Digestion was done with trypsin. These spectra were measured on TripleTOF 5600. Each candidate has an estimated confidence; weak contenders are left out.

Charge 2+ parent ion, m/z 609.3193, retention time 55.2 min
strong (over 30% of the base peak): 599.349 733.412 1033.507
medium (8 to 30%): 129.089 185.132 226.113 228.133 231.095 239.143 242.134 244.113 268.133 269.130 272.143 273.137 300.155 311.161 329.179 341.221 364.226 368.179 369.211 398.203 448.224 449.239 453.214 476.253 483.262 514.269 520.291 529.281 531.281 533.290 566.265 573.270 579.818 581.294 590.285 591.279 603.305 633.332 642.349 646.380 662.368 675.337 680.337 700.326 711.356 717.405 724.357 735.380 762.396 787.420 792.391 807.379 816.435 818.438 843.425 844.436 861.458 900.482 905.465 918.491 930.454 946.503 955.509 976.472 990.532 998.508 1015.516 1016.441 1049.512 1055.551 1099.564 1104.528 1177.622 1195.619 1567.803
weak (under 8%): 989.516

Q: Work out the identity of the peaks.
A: b2 at 185.132; b3 at 300.155; y5 at 533.290; y6 at 646.380; y7 at 733.412; y8-NH3 at 844.436; y8 at 861.458; y9-H2O at 900.482; y9 at 918.491; y10-H2O at 1015.516; y10 at 1033.507

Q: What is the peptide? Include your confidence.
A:
- LADGQSIDVTAK	confident

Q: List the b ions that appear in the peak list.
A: b2 and b3.